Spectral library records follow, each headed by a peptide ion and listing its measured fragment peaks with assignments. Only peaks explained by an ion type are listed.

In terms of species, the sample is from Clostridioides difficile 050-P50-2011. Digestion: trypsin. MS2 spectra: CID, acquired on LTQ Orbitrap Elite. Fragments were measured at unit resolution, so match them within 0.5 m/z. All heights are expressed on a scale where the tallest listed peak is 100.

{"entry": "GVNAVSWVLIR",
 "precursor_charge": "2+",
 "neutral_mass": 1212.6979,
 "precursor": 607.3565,
 "masses": [175.12,288.18,314.10,325.13,342.16,401.31,402.36,413.24,424.22,441.25,442.33,500.37,501.37,510.21,511.25,528.30,529.35,598.60,686.49,687.55,696.40,714.38,715.52,773.51,774.54,795.51,796.54,813.48,814.52,872.61,873.61,909.58,910.61,926.52,927.60,943.61,944.67,1021.66,1022.69,1039.62,1057.69,1058.72],
 "heights": [5,26,5,3,19,22,2,7,11,29,3,19,3,2,8,13,19,14,36,8,6,8,1,100,22,4,7,13,4,29,8,3,1,35,13,7,2,2,4,15,5,3],
 "label": ["y1","y2","a4","b4-NH3","b4","y3","y3+i","a5","b5-NH3","b5","b5+i","y4","y4+i","b6-H2O","b6-NH3","b6","y9^2","precursor-H2O^2","y5","y5+i","b7-H2O","b7","b7+i","y6","y6+i","b8-H2O","b8-NH3","b8","b8+i","y7","y7+i","b9-NH3","b9-NH3+i","b9","b9+i","y8","y8+i","b10-H2O","b10-NH3","b10","y9","y9+i"]}
Confidence: confident, 99%

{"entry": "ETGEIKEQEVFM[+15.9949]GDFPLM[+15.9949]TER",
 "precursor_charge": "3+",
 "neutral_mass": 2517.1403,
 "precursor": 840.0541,
 "masses": [381.80,405.26,455.44,512.32,530.43,552.39,572.56,646.10,665.45,688.61,710.69,719.73,738.08,762.49,763.46,802.51,805.59,870.22,879.27,897.57,909.56,910.52,915.61,984.27,995.29,1024.63,1044.55,1063.67,1081.61,1082.66,1125.73,1126.61,1143.64,1228.68,1229.65,1375.71,1437.77,1591.81,1757.00],
 "heights": [11,7,10,4,5,7,4,5,5,45,8,19,11,100,40,6,33,12,38,4,36,16,4,8,8,12,6,4,46,25,22,9,25,17,9,6,5,6,4],
 "label": ["y6^2","y3","y7^2","b5-H2O","b5","y4","b10^2","b11^2","y5","y11^2","b12-H2O^2","b12^2","y12^2","y6","y6+i","y13^2","b14^2","b15-H2O^2","b15^2","b8-H2O","y7","y7+i","b8","b17^2","y16^2","y8","b9","y9-H2O","y9","y9+i","b10-H2O","b10-H2O+i","b10","y10","y10+i","y11","b12","b14-H2O","b15"]}
Confidence: confident, 99%

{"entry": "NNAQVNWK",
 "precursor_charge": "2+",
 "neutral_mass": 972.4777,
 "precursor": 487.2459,
 "masses": [147.18,212.04,229.07,282.24,283.18,300.14,333.21,411.20,428.27,430.27,447.27,448.32,478.68,527.23,546.35,547.34,624.25,641.41,674.37,675.42,745.47],
 "heights": [3,8,17,3,8,17,14,9,9,17,22,6,100,8,26,7,5,3,38,13,51],
 "label": ["y1","b2-NH3","b2","b3-H2O","b3-NH3","b3","y2","b4-NH3","b4","y3-NH3 or y7^2","y3","y3+i","precursor-H2O^2","b5","y4","y4+i","b6-NH3","b6","y5","y5+i","y6"]}
Confidence: confident, 99%